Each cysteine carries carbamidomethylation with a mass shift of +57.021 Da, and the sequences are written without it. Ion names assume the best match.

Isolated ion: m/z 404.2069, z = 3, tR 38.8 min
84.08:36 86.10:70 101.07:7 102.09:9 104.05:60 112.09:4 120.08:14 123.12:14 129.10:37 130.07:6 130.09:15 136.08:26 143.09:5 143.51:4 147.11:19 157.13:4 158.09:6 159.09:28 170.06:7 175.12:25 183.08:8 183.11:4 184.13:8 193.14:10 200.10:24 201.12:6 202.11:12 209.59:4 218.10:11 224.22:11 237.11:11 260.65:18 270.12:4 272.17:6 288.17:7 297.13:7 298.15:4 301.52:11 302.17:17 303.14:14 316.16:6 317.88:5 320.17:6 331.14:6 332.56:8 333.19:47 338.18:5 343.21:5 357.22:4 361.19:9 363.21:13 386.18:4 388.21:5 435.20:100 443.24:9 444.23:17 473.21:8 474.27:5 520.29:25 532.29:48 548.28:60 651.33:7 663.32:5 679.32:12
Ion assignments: immonium K-NH3 = 84.08, immonium L/I = 86.10, immonium Q = 101.07, immonium M = 104.05, immonium R-NH3 = 112.09, y1-H2O = 129.10, y1-NH3 = 130.09, immonium Y = 136.08, y1 = 147.11, immonium W = 159.09, int AQ = 200.10, b3-NH3++ = 209.59, b3++ = 218.10, b2-NH3 = 303.14, y2-NH3 = 316.16, b2 = 320.17, int MAQ = 331.14, y2 = 333.19, int AQW = 386.18, b3 = 435.20, y3-H2O = 443.24, y3-NH3 = 444.23, a4 = 520.29, y4 = 532.29, b4 = 548.28, a5 = 651.33, b5 = 679.32
Candidate: YRDLMAQWK
Certainty: 99%
Modified residues: none; Calculated monoisotopic mass: 1209.5965 Da; Error: +2.0 ppm; Intensity explained: 69%; Cleavages seen: 6 of 8; From protein: DUF349 domain-containing protein (OGH68_06205, A0ABY6I2P8); Protein positions: 225-233

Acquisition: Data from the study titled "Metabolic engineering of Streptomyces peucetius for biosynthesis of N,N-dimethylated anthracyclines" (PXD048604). The sample analysed here came from Streptomyces peucetius subsp. caesius. Protease for the digest: trypsin. Which instrument and fragmentation? Q Exactive HF and HCD.